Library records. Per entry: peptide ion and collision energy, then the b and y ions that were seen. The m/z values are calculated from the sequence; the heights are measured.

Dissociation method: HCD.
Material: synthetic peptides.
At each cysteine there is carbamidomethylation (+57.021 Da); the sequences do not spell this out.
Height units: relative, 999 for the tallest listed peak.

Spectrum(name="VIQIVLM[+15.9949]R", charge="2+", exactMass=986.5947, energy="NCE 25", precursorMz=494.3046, msms=[(775.449,999,"y6"),(647.391,679,"y5"),(341.218,529,"b3"),(213.160,519,"b2"),(534.307,519,"y4"),(388.228,360,"y6++"),(435.238,340,"y3"),(444.770,160,"y7++"),(322.154,120,"y2"),(454.302,120,"b4"),(267.657,80,"y4++"),(175.119,50,"y1"),(553.371,40,"b5"),(888.534,30,"y7")])

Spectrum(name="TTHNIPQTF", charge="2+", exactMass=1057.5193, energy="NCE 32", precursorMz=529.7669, msms=[(567.289,999,"b5"),(454.204,579,"b4"),(267.134,480,"y2"),(166.086,470,"y1"),(792.400,250,"b7"),(340.162,210,"b3"),(492.245,150,"y4"),(664.341,90,"b6"),(396.704,70,"b7++"),(332.674,60,"b6++"),(447.227,40,"b8++"),(893.448,40,"b8"),(203.103,20,"b2")])

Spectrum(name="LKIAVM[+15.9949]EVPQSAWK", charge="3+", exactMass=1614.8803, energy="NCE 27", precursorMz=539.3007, msms=[(716.373,999,"y6"),(358.690,390,"y6++"),(801.454,280,"b7"),(401.231,200,"b7++"),(525.376,70,"b5"),(242.186,60,"b2"),(336.709,60,"b6++"),(491.261,50,"y4"),(672.411,50,"b6"),(900.522,50,"b8"),(426.307,40,"b4"),(450.765,30,"b8++"),(546.263,30,"y9++"),(619.320,30,"y5"),(815.441,30,"y7"),(944.484,30,"y8"),(333.192,20,"y2"),(147.113,10,"y1"),(355.270,10,"b3"),(404.229,10,"y3"),(408.224,10,"y7++"),(751.905,10,"y13++")])

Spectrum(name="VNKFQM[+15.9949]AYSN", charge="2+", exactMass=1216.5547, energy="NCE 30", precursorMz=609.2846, msms=[(220.093,999,"y2"),(133.061,779,"y1"),(835.413,260,"b7"),(998.476,240,"b8"),(383.156,160,"y3"),(214.119,150,"b2"),(617.341,130,"b5"),(418.210,120,"b7++"),(764.376,120,"b6"),(489.282,110,"b4"),(1004.451,110,"y8"),(1118.494,100,"y9"),(342.214,70,"b3"),(382.692,60,"b6++"),(1085.508,60,"b9"),(729.287,40,"y6")])

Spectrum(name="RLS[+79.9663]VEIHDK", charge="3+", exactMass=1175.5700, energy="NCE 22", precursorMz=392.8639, msms=[(399.199,999,"y3"),(512.283,789,"y4"),(256.645,749,"y4++"),(270.192,649,"b2"),(665.302,360,"b5"),(641.325,240,"y5"),(262.140,230,"y2"),(200.103,220,"y3++"),(147.113,190,"y1"),(370.701,170,"y6++"),(515.740,170,"b8++"),(321.166,100,"y5++"),(536.259,90,"b4"),(778.386,70,"b6"),(458.226,50,"b7++"),(437.191,20,"b3")])

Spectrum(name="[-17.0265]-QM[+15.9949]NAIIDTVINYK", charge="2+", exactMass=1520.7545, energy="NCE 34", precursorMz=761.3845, msms=[(373.118,999,"b3"),(444.155,919,"b4"),(965.530,400,"y8"),(424.219,260,"y3"),(852.446,210,"y7"),(537.303,190,"y4"),(259.075,160,"b2"),(1078.614,150,"y9"),(310.176,120,"y2"),(557.239,120,"b5"),(737.419,100,"y6"),(147.113,90,"y1"),(636.372,50,"y5"),(670.323,30,"b6"),(1149.651,20,"y10")])